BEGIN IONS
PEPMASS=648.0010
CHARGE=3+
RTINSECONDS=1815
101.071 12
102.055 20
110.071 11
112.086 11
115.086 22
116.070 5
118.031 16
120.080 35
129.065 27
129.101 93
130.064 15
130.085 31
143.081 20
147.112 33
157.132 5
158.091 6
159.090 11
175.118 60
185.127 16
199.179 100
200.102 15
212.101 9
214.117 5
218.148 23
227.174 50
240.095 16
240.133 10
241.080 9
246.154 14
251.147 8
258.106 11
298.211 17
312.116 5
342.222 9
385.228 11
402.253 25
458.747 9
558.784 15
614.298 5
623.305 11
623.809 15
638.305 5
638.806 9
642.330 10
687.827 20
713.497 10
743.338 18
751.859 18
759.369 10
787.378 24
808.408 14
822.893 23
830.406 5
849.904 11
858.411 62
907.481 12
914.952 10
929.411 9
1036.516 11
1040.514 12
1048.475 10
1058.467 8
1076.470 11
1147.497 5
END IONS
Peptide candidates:
1. LLAAAQEEAEKEAADARR - 99%
Modifications: none
Share of listed intensity explained: 59%
Bond coverage: 12 of 17
Protein's organism: Streptomyces coelicolor
Annotated peaks: {"immonium Q": 101.071, "immonium E": 102.055, "immonium R-NH3": 112.086, "int(AA-CO)": 115.086, "int(AA)": 143.081, "int(LA-CO)": 157.132, "y1-NH3": 158.091, "y1": 175.118, "int(LA)": 185.127, "a2": 199.179, "int(AQ)": 200.102, "int(AAA)": 214.117, "b2": 227.174, "int(QE-H2O)": 240.095, "int(QE)": 258.106, "b3": 298.211, "y3-NH3": 385.228, "y3": 402.253, "y8^2": 458.747, "y10^2": 558.784, "y11-H2O^2": 614.298, "y11^2": 623.305, "y11^2 13C": 623.809, "b12^2": 642.330, "y12^2": 687.827, "y13-NH3^2": 743.338, "y13^2": 751.859, "y14^2": 787.378, "b8-H2O": 808.408, "y15^2": 822.893, "y16-NH3^2": 849.904, "y16^2": 858.411, "y17^2": 914.952}

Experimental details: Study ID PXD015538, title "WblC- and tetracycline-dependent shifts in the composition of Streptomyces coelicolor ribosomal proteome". Sample source (organism): Streptomyces coelicolor A3(2). Proteolysis was carried out with trypsin. MS instrument: Q Exactive | fragmentation: HCD.